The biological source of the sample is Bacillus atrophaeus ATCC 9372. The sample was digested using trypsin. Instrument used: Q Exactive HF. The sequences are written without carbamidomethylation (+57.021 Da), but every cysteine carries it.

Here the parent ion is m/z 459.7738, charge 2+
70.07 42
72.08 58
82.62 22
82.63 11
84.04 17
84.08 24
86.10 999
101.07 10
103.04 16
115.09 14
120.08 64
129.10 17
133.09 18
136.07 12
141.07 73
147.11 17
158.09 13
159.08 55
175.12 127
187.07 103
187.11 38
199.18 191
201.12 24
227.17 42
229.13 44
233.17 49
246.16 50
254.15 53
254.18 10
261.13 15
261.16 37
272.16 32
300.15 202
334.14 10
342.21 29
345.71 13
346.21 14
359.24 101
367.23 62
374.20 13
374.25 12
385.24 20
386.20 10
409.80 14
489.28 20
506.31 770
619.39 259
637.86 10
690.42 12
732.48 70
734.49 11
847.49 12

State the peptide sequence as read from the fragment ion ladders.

Converting the precursor at m/z 459.7738 (2+) to neutral mass gives 917.533 Da.

y series, C-terminal residue first, counted from water plus a proton (19.018):
y1 175.12: +156.10 = R
y2 246.16: +71.04 = A
y3 359.24: +113.08 = L/I
y4 506.31: +147.07 = F
y5 619.39: +113.08 = L/I
y6 732.48: +113.09 = L/I
From the final y ion to the whole peptide (MH+): 186.06 = possibly W, or A + D, or E + G (order not shown)

With a proton (1.007) as the starting point, the b ladder from the N-terminus reads:
b(n) 187.07: +186.06 = possibly W, or A + D, or E + G (order not shown)
b(n) 300.15: +113.08 = L/I

That gives [186.06 Da]LLFLAR; these steps do not settle the rest. L is written for L/I.

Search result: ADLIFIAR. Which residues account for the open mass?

- AD: calculated 186.064, observed 186.06
Its calculated mass is 917.533 Da, and the precursor gives 917.533.

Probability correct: 0.99
Peak labels: 86.10 = immonium L/I, 506.31 = y4, 619.39 = y5, 300.15 = b3, 199.18 = int. LI-CO, 175.12 = y1, 187.07 = b2, 359.24 = y3, 732.48 = y6, 120.08 = immonium F, 159.08 = a2, 246.16 = y2, 233.17 = int. IF-CO, 229.13 = y2-NH3, 227.17 = int. LI, 261.16 = int. IF, 272.16 = a3, 342.21 = y3-NH3, 489.28 = y4-NH3, 158.09 = y1-NH3